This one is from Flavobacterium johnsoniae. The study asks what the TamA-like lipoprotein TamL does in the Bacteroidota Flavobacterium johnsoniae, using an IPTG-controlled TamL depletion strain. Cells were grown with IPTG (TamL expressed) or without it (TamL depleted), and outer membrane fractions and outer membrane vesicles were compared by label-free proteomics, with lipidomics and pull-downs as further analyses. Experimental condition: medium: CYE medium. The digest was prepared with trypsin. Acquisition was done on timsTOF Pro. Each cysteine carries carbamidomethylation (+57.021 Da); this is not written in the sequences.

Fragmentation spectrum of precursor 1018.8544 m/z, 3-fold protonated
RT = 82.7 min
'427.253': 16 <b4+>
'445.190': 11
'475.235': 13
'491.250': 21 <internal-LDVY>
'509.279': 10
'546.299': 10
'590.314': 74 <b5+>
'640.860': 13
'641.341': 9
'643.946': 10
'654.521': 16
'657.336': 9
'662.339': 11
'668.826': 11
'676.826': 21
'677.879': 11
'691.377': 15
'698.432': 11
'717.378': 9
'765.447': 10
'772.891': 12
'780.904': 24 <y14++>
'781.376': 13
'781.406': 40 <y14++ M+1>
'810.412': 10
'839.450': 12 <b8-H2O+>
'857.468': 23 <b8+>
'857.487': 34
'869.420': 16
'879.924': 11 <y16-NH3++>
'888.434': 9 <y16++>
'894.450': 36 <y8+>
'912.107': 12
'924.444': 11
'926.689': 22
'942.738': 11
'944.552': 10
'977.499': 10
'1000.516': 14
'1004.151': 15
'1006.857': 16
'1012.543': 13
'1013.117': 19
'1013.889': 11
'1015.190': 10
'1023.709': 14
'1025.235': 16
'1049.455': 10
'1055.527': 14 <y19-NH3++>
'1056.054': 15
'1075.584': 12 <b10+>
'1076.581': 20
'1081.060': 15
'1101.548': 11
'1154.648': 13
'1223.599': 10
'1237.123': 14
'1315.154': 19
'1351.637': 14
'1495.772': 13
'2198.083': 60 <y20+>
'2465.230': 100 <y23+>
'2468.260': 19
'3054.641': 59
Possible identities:
#1 VLDVYPGIAFGFSQPIQDNVEEYVAGVK - 0.90
Modified residues: none | Theoretical neutral mass: 3053.5386 Da | Precursor mass error: +0.9 ppm | Intensity explained: 39% | Organism: Flavobacterium johnsoniae | Precursor neutral mass: 3053.541 Da